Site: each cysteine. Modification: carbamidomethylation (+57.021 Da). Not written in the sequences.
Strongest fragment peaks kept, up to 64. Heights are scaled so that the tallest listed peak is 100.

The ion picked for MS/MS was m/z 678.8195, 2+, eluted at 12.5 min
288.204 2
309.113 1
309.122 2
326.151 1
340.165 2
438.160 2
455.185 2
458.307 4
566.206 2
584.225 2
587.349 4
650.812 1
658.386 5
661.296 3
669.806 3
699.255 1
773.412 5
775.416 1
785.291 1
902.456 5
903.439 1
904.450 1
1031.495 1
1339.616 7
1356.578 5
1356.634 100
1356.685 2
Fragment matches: 288.204 (y2 +IR); 458.307 (y4 +GI); 587.349 (y5 +E); 658.386 (y6 +A); 773.412 (y7 +D); 902.456 (y8 +E); 1031.495 (y9 +E); 455.185 (b5); 584.225 (b6 +E); 699.255 (b7 +D); 309.122 (b4-NH3); 438.160 (b5-NH3); 1356.634 (precursor)
Putative peptide: GPGNEEDAEGIIR
Match probability: 99%
Chemical formula: C55H89N17O23
Mass error: -5.4 ppm
Intensity explained: 81%
Cleavages seen: 7 of 12
Protein's organism: Akkermansia muciniphila
Precursor neutral mass: 1355.624 Da

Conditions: The sample analysed here came from Akkermansia muciniphila ATCC BAA-835. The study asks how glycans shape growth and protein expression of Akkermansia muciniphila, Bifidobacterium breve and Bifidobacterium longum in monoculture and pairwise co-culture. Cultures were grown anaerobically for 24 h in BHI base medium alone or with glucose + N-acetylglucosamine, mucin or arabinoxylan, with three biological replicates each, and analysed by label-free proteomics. Cell pellets lysed in 8 M urea, reduced, FASP alkylation and trypsin digestion, C18 ZipTip desalting; nanoElute C18 (25 cm Aurora) separation on a timsTOF Pro in positive DDA-PASEF mode; spectral counting (NSAF) quantification. The sample: strain: ATCC BAA-835; treatment: monoculture; medium: BHI base medium; material: cell pellet; time: 24 h. The sample was digested using trypsin. The instrument in this experiment was timsTOF Pro.